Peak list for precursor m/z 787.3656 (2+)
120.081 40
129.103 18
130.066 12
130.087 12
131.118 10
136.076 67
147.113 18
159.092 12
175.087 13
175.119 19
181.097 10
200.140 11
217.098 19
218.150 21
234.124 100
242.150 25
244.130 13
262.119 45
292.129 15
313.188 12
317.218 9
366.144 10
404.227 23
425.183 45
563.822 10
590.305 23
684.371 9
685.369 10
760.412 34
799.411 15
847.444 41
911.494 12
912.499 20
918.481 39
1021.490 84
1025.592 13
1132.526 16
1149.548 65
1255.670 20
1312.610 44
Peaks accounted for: 175.119 [y1]; 404.227 [y3]; 590.305 [y4]; 760.412 [y6]; 847.444 [y7]; 918.481 [y8]; 1021.490 [y9]; 1149.548 [y10]; 1312.610 [y11]; 262.119 [b2]; 425.183 [b3]; 1132.526 [y10-NH3]; 234.124 [a2]; 292.129 [YQ internal]; 120.081 [imm(F)]; 136.076 [imm(Y)]; 159.092 [imm(W)]
Candidates:
1) NFYQCASGLWTQR, probability 0.99
PTMs: none; Explained intensity: 69%; Backbone bonds with an ion: 9 of 12; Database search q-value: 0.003; Neutral mass: 1572.717 Da; Residues the ladder does not order: N1-F2, G8-L9, T11-Q12

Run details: The proteins had been digested by trypsin. The fragmentation method was HCD.